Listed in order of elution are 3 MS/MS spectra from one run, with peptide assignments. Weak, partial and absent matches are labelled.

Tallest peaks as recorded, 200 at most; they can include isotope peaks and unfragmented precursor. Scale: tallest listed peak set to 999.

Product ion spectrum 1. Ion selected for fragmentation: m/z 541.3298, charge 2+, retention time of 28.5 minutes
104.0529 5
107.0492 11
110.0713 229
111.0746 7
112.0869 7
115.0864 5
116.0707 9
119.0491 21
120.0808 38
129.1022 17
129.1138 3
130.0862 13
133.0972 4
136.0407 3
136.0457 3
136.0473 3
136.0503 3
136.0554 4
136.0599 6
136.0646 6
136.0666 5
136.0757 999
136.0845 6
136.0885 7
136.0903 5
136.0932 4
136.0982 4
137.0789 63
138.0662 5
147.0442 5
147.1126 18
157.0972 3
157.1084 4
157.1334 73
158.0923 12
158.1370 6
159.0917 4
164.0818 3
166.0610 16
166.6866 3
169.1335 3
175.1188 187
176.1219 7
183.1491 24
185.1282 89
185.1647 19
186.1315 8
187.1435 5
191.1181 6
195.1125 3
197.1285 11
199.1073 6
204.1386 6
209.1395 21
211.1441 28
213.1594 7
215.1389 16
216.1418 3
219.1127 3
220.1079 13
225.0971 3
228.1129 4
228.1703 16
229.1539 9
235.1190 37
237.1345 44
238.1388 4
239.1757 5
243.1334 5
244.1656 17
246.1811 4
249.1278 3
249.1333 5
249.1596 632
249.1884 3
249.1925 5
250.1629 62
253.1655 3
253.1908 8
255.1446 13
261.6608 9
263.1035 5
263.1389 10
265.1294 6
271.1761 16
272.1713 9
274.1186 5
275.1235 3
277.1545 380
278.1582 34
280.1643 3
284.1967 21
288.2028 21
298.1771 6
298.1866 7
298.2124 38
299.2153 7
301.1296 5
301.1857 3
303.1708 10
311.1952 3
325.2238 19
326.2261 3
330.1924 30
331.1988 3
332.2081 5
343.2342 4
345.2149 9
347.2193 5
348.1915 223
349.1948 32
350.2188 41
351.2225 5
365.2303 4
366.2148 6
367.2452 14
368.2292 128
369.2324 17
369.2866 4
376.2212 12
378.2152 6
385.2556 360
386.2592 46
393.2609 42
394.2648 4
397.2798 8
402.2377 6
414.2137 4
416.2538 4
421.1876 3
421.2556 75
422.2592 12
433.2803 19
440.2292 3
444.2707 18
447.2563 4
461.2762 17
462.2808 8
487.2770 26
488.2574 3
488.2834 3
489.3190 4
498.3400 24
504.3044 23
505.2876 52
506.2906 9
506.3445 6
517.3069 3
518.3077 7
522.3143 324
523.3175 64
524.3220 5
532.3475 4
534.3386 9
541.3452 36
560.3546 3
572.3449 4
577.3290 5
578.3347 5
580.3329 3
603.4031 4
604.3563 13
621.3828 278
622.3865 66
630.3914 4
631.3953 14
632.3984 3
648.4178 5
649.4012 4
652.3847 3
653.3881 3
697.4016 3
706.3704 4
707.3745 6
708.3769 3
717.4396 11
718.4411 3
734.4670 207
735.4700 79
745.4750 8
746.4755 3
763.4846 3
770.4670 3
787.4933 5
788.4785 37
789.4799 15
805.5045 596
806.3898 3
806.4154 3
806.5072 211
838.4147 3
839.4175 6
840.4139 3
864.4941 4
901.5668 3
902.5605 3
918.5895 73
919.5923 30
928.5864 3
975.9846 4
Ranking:
1. YLAIVHPLR	0.50
2. YLALVHPLR	0.50
I/L variants: identical fragment masses.
Ion assignments (best match):
- H immonium, 110.0713
- H immonium M+1, 111.0746
- R-17 immonium, 112.0869
- R immonium, 129.1138
- Y immonium, 136.0757
- y1-18, 157.1084
- internal LA-28, 157.1334
- y1-17, 158.0923
- internal LA-28 M+1, 158.1370
- y1, 175.1188
- y1 M+1, 176.1219
- internal PL-28, 183.1491
- internal LA, 185.1282
- internal IV-28, 185.1647
- internal LA M+1, 186.1315
- internal VH-28, 209.1395
- internal PL, 211.1441
- internal IV, 213.1594
- internal HP, 235.1190
- internal VH, 237.1345
- internal VH M+1, 238.1388
- a2, 249.1596
- a2 M+1, 250.1629
- y4^2+, 261.6608
- y2-17, 271.1761
- b2, 277.1545
- b2 M+1, 278.1582
- internal AIV, 284.1967
- y2, 288.2028
- internal LAI, 298.2124
- internal LAI M+1, 299.2153
- y5^2+, 311.1952
- b3, 348.1915
- b3 M+1, 349.1948
- internal IVH, 350.2188
- internal IVH M+1, 351.2225
- y3-18, 367.2452
- y3-17, 368.2292
- y3-17 M+1, 369.2324
- y3, 385.2556
- y3 M+1, 386.2592
- internal LAIV, 397.2798
- internal AIVH, 421.2556
- internal AIVH M+1, 422.2592
- a4, 433.2803
- b4, 461.2762
- b4 M+1, 462.2808
- y4-18, 504.3044
- y4-17, 505.2876
- y4-17 M+1, 506.2906
- y4, 522.3143
- y4 M+1, 523.3175
- y4 M+2, 524.3220
- y5-17, 604.3563
- y5, 621.3828
- y5 M+1, 622.3865
- b6, 697.4016
- y6-17, 717.4396
- y6-17 M+1, 718.4411
- y6, 734.4670
- y6 M+1, 735.4700
- y7-17, 788.4785
- y7-17 M+1, 789.4799
- y7, 805.5045
- y7 M+1, 806.5072
- y8-17, 901.5668
- y8, 918.5895
- y8 M+1, 919.5923

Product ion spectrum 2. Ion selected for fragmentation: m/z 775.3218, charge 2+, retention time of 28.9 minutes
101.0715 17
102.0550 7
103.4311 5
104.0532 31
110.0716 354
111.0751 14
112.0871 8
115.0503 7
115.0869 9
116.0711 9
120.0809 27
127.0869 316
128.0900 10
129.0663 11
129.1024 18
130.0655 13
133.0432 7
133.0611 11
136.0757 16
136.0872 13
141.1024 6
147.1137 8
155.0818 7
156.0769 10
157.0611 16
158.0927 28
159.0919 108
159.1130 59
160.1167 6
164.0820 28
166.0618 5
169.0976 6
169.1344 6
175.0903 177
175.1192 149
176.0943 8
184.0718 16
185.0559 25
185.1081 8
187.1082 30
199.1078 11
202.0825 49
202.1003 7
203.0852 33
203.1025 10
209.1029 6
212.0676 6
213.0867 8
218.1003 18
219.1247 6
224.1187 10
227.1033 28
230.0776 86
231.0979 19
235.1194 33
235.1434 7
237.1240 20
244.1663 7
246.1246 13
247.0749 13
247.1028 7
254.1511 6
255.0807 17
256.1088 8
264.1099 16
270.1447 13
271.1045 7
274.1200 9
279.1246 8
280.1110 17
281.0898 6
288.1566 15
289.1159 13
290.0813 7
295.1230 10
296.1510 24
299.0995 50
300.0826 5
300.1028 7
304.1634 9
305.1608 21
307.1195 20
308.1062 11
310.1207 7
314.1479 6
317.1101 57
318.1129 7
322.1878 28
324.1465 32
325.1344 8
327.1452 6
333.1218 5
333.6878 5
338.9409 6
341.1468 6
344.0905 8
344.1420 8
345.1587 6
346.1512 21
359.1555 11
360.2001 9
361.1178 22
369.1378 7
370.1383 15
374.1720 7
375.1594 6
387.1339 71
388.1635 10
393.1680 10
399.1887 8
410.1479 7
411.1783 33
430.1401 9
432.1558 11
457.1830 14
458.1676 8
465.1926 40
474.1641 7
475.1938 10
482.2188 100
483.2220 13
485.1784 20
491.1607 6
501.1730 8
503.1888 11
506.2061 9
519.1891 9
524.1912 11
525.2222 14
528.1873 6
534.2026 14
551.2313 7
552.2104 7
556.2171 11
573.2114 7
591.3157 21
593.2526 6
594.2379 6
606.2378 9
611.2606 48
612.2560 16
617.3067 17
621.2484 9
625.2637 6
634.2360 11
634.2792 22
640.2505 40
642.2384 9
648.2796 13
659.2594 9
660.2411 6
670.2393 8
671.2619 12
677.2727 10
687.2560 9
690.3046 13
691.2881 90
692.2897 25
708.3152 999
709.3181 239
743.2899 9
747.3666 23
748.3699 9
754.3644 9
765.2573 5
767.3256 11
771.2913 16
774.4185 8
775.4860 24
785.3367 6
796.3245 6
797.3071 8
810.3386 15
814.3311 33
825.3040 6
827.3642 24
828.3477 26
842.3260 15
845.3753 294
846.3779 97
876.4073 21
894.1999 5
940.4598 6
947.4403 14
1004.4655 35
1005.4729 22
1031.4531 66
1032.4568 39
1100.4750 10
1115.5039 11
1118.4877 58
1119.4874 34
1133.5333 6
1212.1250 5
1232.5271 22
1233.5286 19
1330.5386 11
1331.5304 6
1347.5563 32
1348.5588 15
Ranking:
1. AMN(deam)NSWHPEC(cam)FR	0.90
2. AMNN(deam)SWHPEC(cam)FR	0.10
Localization is not certain.
Ion assignments (best match):
- E immonium, 102.0550
- M immonium, 104.0532
- H immonium, 110.0716
- H immonium M+1, 111.0751
- R-17 immonium, 112.0871
- F immonium, 120.0809
- C(cam) immonium, 133.0432
- y1-17, 158.0927
- W immonium, 159.0919
- a2, 175.0903
- y1, 175.1192
- a2 M+1, 176.0943
- internal NS-18, 184.0718
- internal PE-28, 199.1078
- internal NS, 202.0825
- internal PE, 227.1033
- internal N(deam)N, 230.0776
- internal HP, 235.1194
- internal SW-28, 246.1246
- internal MN(deam), 247.0749
- internal SW-18, 256.1088
- internal SW, 274.1200
- internal C(cam)F-28, 280.1110
- internal EC(cam), 290.0813
- internal WH-28, 296.1510
- internal N(deam)NS-18, 299.0995
- internal N(deam)NS-18 M+1, 300.1028
- y2-17, 305.1608
- internal C(cam)F, 308.1062
- internal N(deam)NS, 317.1101
- internal N(deam)NS M+1, 318.1129
- y2, 322.1878
- internal WH, 324.1465
- internal MN(deam)N, 361.1178
- internal PEC(cam), 387.1339
- internal NSW, 388.1635
- internal SWH-18, 393.1680
- internal SWH, 411.1783
- b4, 432.1558
- y3-17, 465.1926
- y3, 482.2188
- y3 M+1, 483.2220
- b5-18, 501.1730
- internal N(deam)NSW, 503.1888
- b5, 519.1891
- internal HPEC(cam), 524.1912
- internal NSWH, 525.2222
- internal PEC(cam)F, 534.2026
- y8-17^2+, 551.2313
- y4-18, 593.2526
- y4-17, 594.2379
- y4, 611.2606
- b6-18, 687.2560
- y5-18, 690.3046
- y5-17, 691.2881
- y5-17 M+1, 692.2897
- y5, 708.3152
- y5 M+1, 709.3181
- a7, 814.3311
- b7-17, 825.3040
- y6-18, 827.3642
- y6-17, 828.3477
- b7, 842.3260
- y6, 845.3753
- y6 M+1, 846.3779
- y7, 1031.4531
- y7 M+1, 1032.4568
- y8-18, 1100.4750
- y8, 1118.4877
- y8 M+1, 1119.4874
- y9, 1232.5271
- y9 M+1, 1233.5286
- y10-17, 1330.5386
- y10-17 M+1, 1331.5304
- y10, 1347.5563
- y10 M+1, 1348.5588

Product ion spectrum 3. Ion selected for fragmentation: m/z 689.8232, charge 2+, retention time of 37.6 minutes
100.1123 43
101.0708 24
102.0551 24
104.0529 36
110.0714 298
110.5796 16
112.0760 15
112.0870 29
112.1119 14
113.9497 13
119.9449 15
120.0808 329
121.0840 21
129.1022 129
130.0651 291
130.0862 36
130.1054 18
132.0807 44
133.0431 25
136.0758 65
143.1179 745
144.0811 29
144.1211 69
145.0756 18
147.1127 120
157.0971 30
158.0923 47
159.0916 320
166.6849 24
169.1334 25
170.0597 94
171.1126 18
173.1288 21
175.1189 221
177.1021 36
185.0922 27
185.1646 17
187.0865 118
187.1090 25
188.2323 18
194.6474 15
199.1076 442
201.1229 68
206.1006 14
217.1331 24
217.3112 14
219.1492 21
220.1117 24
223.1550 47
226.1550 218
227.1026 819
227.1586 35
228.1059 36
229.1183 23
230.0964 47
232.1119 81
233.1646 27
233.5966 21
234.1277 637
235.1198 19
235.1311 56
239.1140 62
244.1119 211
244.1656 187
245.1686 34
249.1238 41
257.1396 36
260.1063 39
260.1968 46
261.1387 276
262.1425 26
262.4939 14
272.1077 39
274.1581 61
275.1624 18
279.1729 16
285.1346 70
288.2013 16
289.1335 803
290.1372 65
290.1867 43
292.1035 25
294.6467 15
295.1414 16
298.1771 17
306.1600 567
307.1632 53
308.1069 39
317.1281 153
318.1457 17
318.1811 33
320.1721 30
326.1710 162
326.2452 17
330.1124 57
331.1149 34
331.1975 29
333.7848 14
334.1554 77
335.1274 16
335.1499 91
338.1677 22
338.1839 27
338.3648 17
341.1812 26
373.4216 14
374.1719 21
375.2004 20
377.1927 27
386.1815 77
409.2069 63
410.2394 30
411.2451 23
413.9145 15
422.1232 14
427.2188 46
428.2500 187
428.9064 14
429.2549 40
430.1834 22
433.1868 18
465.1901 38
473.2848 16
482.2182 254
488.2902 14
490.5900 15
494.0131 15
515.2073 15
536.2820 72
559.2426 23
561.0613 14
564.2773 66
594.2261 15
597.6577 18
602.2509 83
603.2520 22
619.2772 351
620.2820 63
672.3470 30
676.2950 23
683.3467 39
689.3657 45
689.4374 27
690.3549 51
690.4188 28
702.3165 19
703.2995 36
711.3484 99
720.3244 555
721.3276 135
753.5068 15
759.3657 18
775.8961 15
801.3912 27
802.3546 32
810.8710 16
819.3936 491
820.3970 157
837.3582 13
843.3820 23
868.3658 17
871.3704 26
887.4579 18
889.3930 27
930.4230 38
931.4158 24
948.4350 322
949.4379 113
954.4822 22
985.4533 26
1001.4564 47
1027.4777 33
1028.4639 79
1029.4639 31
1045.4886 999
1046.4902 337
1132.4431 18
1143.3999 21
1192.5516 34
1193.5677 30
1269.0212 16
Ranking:
1. WFPEVTHFC(cam)R	0.99
Ion assignments:
- E immonium, 102.0551
- H immonium, 110.0714
- R-17 immonium, 112.0870
- F immonium, 120.0808
- F immonium M+1, 121.0840
- C(cam) immonium, 133.0431
- y1-17, 158.0923
- W immonium, 159.0916
- internal VT-28, 173.1288
- y1, 175.1189
- internal PE-28, 199.1076
- internal VT, 201.1229
- internal PE, 227.1026
- internal PE M+1, 228.1059
- internal EV, 229.1183
- internal TH, 239.1140
- internal HF-28, 257.1396
- internal HF, 285.1346
- a2, 306.1600
- a2 M+1, 307.1632
- internal FC(cam), 308.1069
- internal VTH-18, 320.1721
- internal PEV, 326.1710
- b2, 334.1554
- y2, 335.1499
- internal VTH, 338.1839
- internal FPE, 374.1719
- internal THF, 386.1815
- internal PEVT, 427.2188
- y3-17, 465.1901
- y3, 482.2182
- internal PEVTH, 564.2773
- y4-17, 602.2509
- y4-17 M+1, 603.2520
- y4, 619.2772
- y4 M+1, 620.2820
- y5-18, 702.3165
- y5-17, 703.2995
- internal PEVTHF, 711.3484
- y5, 720.3244
- y5 M+1, 721.3276
- y6, 819.3936
- y6 M+1, 820.3970
- y7-18, 930.4230
- y7, 948.4350
- y7 M+1, 949.4379
- y8-18, 1027.4777
- y8-17, 1028.4639
- y8-17 M+1, 1029.4639
- y8, 1045.4886
- y8 M+1, 1046.4902
- y9, 1192.5516

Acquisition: This sample is of Homo sapiens origin. The sample: clinical group: histologically normal; time: adult; material: platelets; extract: basic reversed-phase peptide fractionation; method: basic reversed-phase fractionation, LTQ Orbitrap Velos; fraction: 03. Digestion protease: trypsin. The experiment used HCD for fragmentation.